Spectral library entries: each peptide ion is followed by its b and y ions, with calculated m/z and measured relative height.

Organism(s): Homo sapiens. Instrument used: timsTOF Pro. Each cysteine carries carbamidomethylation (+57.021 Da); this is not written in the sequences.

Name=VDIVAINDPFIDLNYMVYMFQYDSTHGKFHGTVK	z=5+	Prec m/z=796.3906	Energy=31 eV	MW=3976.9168
427.26 0.529 (b4)
498.29 0.463 (b5)
611.38 0.727 (b6)
657.33 0.793 (y12^2)
738.87 0.810 (y13^2)
802.89 1.000 (y14^2)
840.45 0.479 (b8)
876.43 0.793 (y15^2)
937.50 0.884 (b9)
941.95 0.455 (y16^2)
1023.48 0.727 (y17^2)
1084.57 0.190 (b10)
1198.63 0.223 (y11)
END

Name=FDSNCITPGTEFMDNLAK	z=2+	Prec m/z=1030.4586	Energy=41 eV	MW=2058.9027
263.10 0.854 (b2)
464.18 1.000 (b4)
624.21 0.949 (b5)
737.29 0.556 (b6)
838.34 0.829 (b7)
838.41 0.590 (y7)
935.39 0.385 (b8)
967.46 0.573 (y8)
992.41 0.795 (b9)
1068.50 0.692 (y9)
1222.58 0.556 (y11)
1323.62 0.564 (y12)
END

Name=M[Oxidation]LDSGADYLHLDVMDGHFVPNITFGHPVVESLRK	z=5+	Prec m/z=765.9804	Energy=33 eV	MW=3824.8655
376.15 0.950 (b3)
503.33 0.517 (y4)
532.81 0.875 (y9^2)
560.24 1.000 (b10^2)
632.37 0.583 (y5)
634.86 0.950 (y11^2)
706.27 0.483 (b7)
731.44 0.908 (y6)
846.87 0.625 (b15^2)
847.47 0.550 (y15^2)
869.33 0.400 (b8)
875.38 0.717 (b16^2)
927.56 0.767 (y8)
970.54 0.892 (y17^2)
1066.97 0.925 (b19^2)
END

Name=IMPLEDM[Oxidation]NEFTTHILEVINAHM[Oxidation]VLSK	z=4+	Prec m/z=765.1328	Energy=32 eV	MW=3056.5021
234.14 0.863 (y2)
342.18 0.605 (b3)
446.30 0.557 (y4)
458.24 0.709 (y8^2)
514.78 0.661 (y9^2)
593.33 0.718 (y5)
685.38 1.000 (y12^2)
801.43 0.500 (y7)
810.45 0.468 (y14^2)
844.89 0.621 (b14^2)
911.50 0.492 (y16^2)
915.47 0.145 (y8)
1127.62 0.266 (y10)
1369.75 0.637 (y12)
END

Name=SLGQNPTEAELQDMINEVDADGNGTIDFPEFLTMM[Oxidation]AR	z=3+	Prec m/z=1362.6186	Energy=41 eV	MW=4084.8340
246.16 1.000 (y2)
393.19 0.419 (y3)
524.23 0.631 (y4)
556.27 0.556 (y9^2)
625.28 0.269 (y5)
738.36 0.944 (y6)
827.39 0.669 (b8)
898.43 0.531 (b9)
908.42 0.569 (y16^2)
965.94 0.556 (y17^2)
1058.97 0.444 (y19^2)
1111.53 0.419 (y9)
1140.55 0.381 (b11)
1173.02 0.638 (y21^2)
1230.05 0.363 (y22^2)
1268.61 0.369 (b12)
1383.64 0.206 (b13)
1486.71 0.275 (y12)
END

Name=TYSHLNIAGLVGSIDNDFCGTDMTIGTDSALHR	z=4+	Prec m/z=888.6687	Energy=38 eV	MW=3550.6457
312.18 0.281 (y2)
425.26 0.307 (y3)
450.73 0.386 (b8^2)
479.24 0.610 (b9^2)
496.30 0.311 (y4)
535.78 0.858 (y10^2)
535.79 0.243 (b10^2)
583.33 0.210 (y5)
585.32 0.326 (b11^2)
601.30 0.300 (y11^2)
602.29 0.378 (b5)
613.83 0.457 (b12^2)
657.35 0.483 (b13^2)
698.36 0.232 (y6)
716.34 0.322 (b6)
737.85 0.442 (y14^2)
771.40 0.296 (b15^2)
817.87 0.419 (y15^2)
829.42 0.453 (b7)
856.43 1.000 (y8)
885.94 0.483 (b17^2)
891.40 0.221 (y16^2)
900.46 0.187 (b8)
948.91 0.247 (y17^2)
957.48 0.431 (b9)
959.47 0.311 (b18^2)
969.51 0.524 (y9)
1005.94 0.255 (y18^2)
1039.49 0.247 (b19^2)
1063.45 0.401 (y19^2)
1070.56 0.214 (y10)
1070.56 0.330 (b10)
1163.51 0.333 (y21^2)
1169.63 0.337 (b11)
1192.02 0.281 (y22^2)
1226.65 0.229 (b12)
1241.55 0.337 (y23^2)
1316.63 0.262 (y12)
1418.67 0.337 (y27^2)
END

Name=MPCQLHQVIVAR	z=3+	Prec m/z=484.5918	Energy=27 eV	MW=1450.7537
246.16 0.340 (y2)
345.22 0.403 (y3)
384.17 0.292 (b6^2)
411.75 0.448 (y7^2)
458.31 0.406 (y4)
517.19 0.295 (b4)
554.28 0.070 (b9^2)
557.38 1.000 (y5)
603.81 0.381 (b10^2)
612.34 0.492 (y10^2)
630.27 0.162 (b5)
660.86 0.463 (y11^2)
685.44 0.575 (y6)
767.33 0.165 (b6)
822.49 0.343 (y7)
935.58 0.194 (y8)
1063.64 0.333 (y9)
1223.67 0.143 (y10)
END

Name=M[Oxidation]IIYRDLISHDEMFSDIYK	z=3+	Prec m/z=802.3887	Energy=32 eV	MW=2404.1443
423.26 0.822 (y3)
538.29 0.898 (y4)
629.83 0.983 (b10^2)
642.78 1.000 (y10^2)
687.35 0.898 (b11^2)
772.39 0.559 (y6)
817.39 0.771 (b13^2)
921.49 0.525 (b7)
934.95 0.449 (y15^2)
991.95 0.992 (b16^2)
1032.47 0.398 (y8)
1048.49 0.093 (b17^2)
1121.60 0.551 (b9)
1147.50 0.525 (y9)
END

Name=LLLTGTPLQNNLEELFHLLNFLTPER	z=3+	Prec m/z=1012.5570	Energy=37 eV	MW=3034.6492
227.18 0.221 (b2)
340.26 1.000 (b3)
401.21 0.434 (y3)
441.31 0.323 (b4)
498.33 0.522 (b5)
502.26 0.234 (y4)
599.38 0.438 (b6)
620.35 0.389 (y10^2)
696.43 0.283 (b7)
750.42 0.133 (y12^2)
809.51 0.217 (b8)
876.46 0.420 (y7)
937.57 0.230 (b9)
989.54 0.288 (y8)
993.03 0.633 (y16^2)
1050.05 0.412 (y17^2)
1211.16 0.040 (b21^2)
1219.15 0.434 (y20^2)
END

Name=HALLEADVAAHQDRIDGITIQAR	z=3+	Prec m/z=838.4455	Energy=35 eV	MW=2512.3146
209.10 1.000 (b2)
322.19 0.669 (b3)
435.27 0.904 (b4)
564.31 0.647 (b5)
693.38 0.346 (y12^2)
758.45 0.265 (y7)
761.91 0.971 (y13^2)
878.44 0.596 (b16^2)
882.48 0.529 (y16^2)
939.99 0.684 (y17^2)
975.51 0.265 (y18^2)
1040.03 0.581 (y19^2)
1096.57 0.478 (y20^2)
1153.12 0.397 (y21^2)
1188.64 0.316 (y22^2)
END